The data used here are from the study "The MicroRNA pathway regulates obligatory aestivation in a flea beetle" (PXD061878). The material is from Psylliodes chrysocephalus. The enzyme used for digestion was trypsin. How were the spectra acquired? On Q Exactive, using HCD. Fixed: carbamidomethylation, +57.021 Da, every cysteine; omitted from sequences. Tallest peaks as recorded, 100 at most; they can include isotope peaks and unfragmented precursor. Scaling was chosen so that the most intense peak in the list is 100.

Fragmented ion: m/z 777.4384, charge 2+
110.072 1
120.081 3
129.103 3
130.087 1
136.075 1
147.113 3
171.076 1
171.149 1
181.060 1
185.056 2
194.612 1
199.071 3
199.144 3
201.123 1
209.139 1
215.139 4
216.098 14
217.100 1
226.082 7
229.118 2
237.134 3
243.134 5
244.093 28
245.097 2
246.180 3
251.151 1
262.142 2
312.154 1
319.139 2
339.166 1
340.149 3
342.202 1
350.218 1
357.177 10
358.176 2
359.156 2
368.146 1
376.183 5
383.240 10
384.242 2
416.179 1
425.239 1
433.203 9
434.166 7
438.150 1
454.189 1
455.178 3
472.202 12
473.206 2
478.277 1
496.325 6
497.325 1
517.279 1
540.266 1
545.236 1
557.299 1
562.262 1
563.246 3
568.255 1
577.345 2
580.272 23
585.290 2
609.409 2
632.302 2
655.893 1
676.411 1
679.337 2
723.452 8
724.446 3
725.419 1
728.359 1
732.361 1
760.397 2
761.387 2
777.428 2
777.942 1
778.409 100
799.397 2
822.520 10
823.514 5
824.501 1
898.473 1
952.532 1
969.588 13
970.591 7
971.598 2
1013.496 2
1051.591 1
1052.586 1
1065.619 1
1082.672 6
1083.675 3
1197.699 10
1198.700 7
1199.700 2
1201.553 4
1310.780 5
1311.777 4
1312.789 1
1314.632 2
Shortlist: {"NELDLFVNILHVK": 0.99}
PTMs: none
Theoretical neutral mass: 1552.8613 Da
Mass error: +0.6 ppm
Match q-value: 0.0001
Source protein: Isopropylmalate dehydrogenase-like domain-containing protein (PSYICH_LOCUS4458, A0A9P0CR28)
Position in protein: 133-145
Organism: Psylliodes chrysocephalus
Observed mass: 1552.862 Da
Residues the ladder does not order: N1-E2
Peak labels: imm. H = 110.072, imm. F = 120.081, y1-H2O = 129.103, y1-NH3 = 130.087, y1 = 147.113, internal LD-CO = 201.123, internal HV-CO = 209.139, internal EL-CO = 215.139, a2 = 216.098, a2 isotope = 217.100, b2-H2O = 226.082, internal LD = 229.118, internal HV = 237.134, internal EL = 243.134, b2 = 244.093, b2 isotope = 245.097, y2 = 246.180, internal LH = 251.151, b3-H2O = 339.166, b3-NH3 = 340.149, internal LDL = 342.202, internal LHV = 350.218, b3 = 357.177, b3 isotope = 358.176, y3 = 383.240, y3 isotope = 384.242, b4-H2O = 454.189, b4-NH3 = 455.178, b4 = 472.202, b4 isotope = 473.206, internal NILH = 478.277, y4 = 496.325, y4 isotope = 497.325, b5-NH3 = 568.255, b5 = 585.290, y5 = 609.409, y11^2 = 655.893, y6 = 723.452, b6 = 732.361, y7 = 822.520, y8 = 969.588, y8 isotope = 970.591, y8 2nd isotope = 971.598, y9 = 1082.672, y9 isotope = 1083.675, y10 = 1197.699, y10 isotope = 1198.700, y10 2nd isotope = 1199.700, y11 = 1310.780, y11 isotope = 1311.777, y11 2nd isotope = 1312.789